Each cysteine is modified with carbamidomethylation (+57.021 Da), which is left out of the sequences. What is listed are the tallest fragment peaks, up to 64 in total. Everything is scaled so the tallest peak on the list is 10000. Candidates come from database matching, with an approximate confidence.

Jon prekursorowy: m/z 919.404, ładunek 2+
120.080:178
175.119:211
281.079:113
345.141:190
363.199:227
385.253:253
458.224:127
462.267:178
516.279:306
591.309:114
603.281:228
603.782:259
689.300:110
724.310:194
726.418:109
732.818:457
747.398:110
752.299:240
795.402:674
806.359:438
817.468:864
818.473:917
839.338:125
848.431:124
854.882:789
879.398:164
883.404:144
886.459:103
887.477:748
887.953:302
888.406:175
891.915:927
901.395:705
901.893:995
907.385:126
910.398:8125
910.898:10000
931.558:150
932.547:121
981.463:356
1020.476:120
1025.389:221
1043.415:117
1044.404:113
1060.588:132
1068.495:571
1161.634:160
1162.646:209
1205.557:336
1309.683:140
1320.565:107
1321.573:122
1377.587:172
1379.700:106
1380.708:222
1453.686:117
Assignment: EPFSGDHSADGFEVTSR
Confidence in the match: 99%
PTMs: none
Share of listed intensity explained: 73%
Bonds covered: 13 of 16
Measured neutral mass: 1836.793 Da
Interpreted peaks: 175.12 y1; 363.20 y3; 462.27 y4; 591.31 y5; 795.40 y7; 981.46 y9; 1068.50 y10; 1205.56 y11; 603.28 y11(2+); 1320.57 y12; 1377.59 y13; 689.30 y13(2+); 732.82 y14(2+); 806.36 y15(2+); 854.88 y16(2+); 1043.42 b10; 724.31 y14-NH3(2+); 752.30 b7-H2O; 839.34 b8-H2O; 1025.39 b10-H2O; 910.40 precursor-H2O(2+); 910.90 precursor-NH3(2+); 120.08 immonium F; 603.78 y11(2+) isotope; 1321.57 y12 isotope

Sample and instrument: Experimental condition: run type: standard. Frag. method: HCD. These are synthetic peptides, not a digest.